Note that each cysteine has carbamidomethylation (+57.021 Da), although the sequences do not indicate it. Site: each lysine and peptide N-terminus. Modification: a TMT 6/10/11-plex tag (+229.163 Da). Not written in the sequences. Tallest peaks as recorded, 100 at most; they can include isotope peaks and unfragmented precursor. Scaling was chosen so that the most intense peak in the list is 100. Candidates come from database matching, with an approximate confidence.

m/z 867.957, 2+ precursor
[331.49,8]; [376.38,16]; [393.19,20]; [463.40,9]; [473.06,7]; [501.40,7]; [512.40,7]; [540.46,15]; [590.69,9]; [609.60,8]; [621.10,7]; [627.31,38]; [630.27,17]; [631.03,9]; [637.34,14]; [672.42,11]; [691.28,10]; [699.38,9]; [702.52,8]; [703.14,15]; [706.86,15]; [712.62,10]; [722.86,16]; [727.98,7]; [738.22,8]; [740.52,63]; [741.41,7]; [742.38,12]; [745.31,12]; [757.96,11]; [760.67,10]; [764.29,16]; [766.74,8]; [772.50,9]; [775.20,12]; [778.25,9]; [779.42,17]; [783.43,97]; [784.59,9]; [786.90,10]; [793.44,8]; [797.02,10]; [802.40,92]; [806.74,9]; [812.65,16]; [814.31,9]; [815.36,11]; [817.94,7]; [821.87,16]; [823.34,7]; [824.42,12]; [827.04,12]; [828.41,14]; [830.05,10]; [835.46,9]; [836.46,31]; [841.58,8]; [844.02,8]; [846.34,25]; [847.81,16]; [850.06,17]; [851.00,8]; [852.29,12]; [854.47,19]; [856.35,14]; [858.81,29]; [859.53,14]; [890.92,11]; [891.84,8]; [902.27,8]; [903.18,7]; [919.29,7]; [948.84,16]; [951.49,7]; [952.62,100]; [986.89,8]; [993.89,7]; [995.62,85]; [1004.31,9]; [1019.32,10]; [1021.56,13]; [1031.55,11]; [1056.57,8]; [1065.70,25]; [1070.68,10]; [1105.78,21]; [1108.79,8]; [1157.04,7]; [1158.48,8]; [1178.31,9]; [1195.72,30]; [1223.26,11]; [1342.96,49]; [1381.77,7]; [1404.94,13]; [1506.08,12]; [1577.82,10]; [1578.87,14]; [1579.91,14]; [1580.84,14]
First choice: YFSLPDLYNFAR
Match confidence: 0.99
Other candidates: none close
Mods: only the fixed ones | Formula: C81[13C]4H120N17[15N]O21 | Neutral mass: 1733.899 Da | Order not fixed by the main ion series: P5-D6, Y8-R12
Ions assigned:
  376.38 y(3)-NH3+
  393.19 y(3)+ or b(1)+
  512.40 a(2)+
  540.46 b(2)+
  627.31 b(3)+
  712.62 a(4)+
  740.52 b(4)+
  741.41 b(4)+ 13C
  783.43 y(6)+
  784.59 y(6)+ 13C
  952.62 b(6)+
  995.62 y(8)+
  1065.70 b(7)+
  1108.79 y(9)+
  1195.72 y(10)+
  1342.96 y(11)+

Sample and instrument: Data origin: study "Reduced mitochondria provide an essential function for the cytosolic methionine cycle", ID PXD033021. Organism: Paratrimastix pyriformis. The sample: material: cells; tmt channels: differential centrifugation subcellular fractions (LOPIT). The proteins had been digested by trypsin. Spectra were recorded on Orbitrap Fusion using CID fragmentation. Fragment tolerance: 0.5 m/z.